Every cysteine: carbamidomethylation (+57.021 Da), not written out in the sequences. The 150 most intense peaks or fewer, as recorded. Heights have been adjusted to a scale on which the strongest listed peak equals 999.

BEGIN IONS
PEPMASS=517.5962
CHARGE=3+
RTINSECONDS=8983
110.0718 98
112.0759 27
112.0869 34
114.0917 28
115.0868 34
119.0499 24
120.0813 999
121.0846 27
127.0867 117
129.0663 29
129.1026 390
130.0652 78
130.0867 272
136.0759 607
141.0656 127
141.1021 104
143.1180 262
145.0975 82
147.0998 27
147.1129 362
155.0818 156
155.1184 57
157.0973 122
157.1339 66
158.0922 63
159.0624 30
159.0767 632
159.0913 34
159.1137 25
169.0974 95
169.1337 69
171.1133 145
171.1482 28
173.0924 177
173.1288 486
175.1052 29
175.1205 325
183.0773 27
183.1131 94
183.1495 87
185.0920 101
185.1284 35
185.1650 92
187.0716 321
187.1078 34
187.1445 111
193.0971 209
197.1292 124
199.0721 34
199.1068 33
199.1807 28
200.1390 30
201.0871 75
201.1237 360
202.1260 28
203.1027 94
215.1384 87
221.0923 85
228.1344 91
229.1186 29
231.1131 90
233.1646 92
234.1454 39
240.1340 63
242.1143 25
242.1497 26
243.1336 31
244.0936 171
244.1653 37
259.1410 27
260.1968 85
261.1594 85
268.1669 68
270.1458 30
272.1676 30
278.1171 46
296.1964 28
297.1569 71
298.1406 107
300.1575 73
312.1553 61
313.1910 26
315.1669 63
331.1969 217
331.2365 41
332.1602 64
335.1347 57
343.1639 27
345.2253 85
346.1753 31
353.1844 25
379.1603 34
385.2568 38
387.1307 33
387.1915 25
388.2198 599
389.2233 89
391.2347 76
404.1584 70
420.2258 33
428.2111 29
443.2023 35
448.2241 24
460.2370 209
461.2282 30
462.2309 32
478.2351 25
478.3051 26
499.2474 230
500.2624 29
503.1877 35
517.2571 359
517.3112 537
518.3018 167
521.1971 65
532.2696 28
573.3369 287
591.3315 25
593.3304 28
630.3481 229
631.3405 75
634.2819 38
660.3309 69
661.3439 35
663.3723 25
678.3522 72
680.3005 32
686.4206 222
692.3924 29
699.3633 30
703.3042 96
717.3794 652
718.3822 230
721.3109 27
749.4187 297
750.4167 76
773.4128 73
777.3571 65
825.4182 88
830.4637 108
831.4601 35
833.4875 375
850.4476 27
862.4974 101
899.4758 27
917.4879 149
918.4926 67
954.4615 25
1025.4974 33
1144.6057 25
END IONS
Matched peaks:
m/z 147.1129: y1
m/z 234.1454: y2
m/z 331.1969: y3
m/z 388.2198: y4
m/z 630.3481: y6
m/z 717.3794: y7
m/z 830.4637: y8
m/z 917.4879: y9
m/z 187.0716: b2
m/z 244.0936: b3
m/z 521.1971: b6
m/z 634.2819: b7
m/z 721.3109: b8
m/z 129.1026: y1-H2O
m/z 130.0867: y1-NH3
m/z 313.1910: y3-H2O
m/z 157.0973: y3-H2O++
m/z 499.2474: y5-H2O
m/z 699.3633: y7-H2O
m/z 503.1877: b6-H2O
m/z 703.3042: b8-H2O
m/z 159.0767: a2
m/z 228.1344: int. GGL
m/z 242.1143: int. GPS
m/z 300.1575: int. IEG
m/z 315.1669: int. GGLS
m/z 335.1347: int. GYGG
m/z 136.0759: immonium Y
m/z 389.2233: y4 isotope
m/z 718.3822: y7 isotope
m/z 831.4601: y8 isotope
m/z 918.4926: y9 isotope
Plausible peptides:
#1 DAGYGGLSLSIEGPSK (0.99)
Mass error: +2.8 ppm | Explained intensity: 36% | Bonds covered: 11 of 15 | Protein: Filamin-A (FLNA, P21333) | Residues: 2074-2089 | Protein's organism: Homo sapiens | Measured neutral mass: 1549.767 Da | Order not fixed by the main ion series: D1-A2, Y4-G6, I11-E12

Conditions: This one is from Homo sapiens. Sample details: material: cell line; strain: CAOV3. Proteins were cut into peptides with trypsin. Peptides were fragmented with HCD.